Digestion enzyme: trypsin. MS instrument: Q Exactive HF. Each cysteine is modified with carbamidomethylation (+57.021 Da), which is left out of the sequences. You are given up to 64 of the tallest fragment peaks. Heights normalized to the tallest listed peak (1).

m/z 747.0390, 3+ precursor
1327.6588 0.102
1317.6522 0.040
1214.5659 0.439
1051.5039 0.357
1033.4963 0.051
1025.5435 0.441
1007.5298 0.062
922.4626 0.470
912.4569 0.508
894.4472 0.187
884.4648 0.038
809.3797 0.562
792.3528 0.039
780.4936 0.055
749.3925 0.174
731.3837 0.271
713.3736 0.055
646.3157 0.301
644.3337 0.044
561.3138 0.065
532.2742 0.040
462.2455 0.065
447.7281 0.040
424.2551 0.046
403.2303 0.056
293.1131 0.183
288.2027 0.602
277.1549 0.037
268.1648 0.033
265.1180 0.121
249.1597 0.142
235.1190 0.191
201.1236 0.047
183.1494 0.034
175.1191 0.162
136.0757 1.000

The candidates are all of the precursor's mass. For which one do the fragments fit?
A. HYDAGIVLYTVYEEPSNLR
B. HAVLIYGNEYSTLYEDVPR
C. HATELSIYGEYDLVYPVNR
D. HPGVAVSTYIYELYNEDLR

Selected: D, HPGVAVSTYIYELYNEDLR.

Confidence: 99%
Peak assignments: 175.1191 -> y1 | 288.2027 -> y2 | 403.2303 -> y3 | 532.2742 -> y4 | 646.3157 -> y5 | 809.3797 -> y6 | 922.4626 -> y7 | 1051.5039 -> y8 | 1214.5659 -> y9 | 1327.6588 -> y10 | 235.1190 -> b2 | 462.2455 -> b5 | 561.3138 -> b6 | 749.3925 -> b8 | 912.4569 -> b9 | 1025.5435 -> b10 | 1317.6522 -> b12 | 792.3528 -> y6-NH3 | 1033.4963 -> y8-H2O | 731.3837 -> b8-H2O | 894.4472 -> b9-H2O | 447.7281 -> b9-H2O++ | 1007.5298 -> b10-H2O | 884.4648 -> a9 | 249.1597 -> int YI-CO | 265.1180 -> int TY | 277.1549 -> int YI | 293.1131 -> int YE | 424.2551 -> int PGVAV | 136.0757 -> imm. Y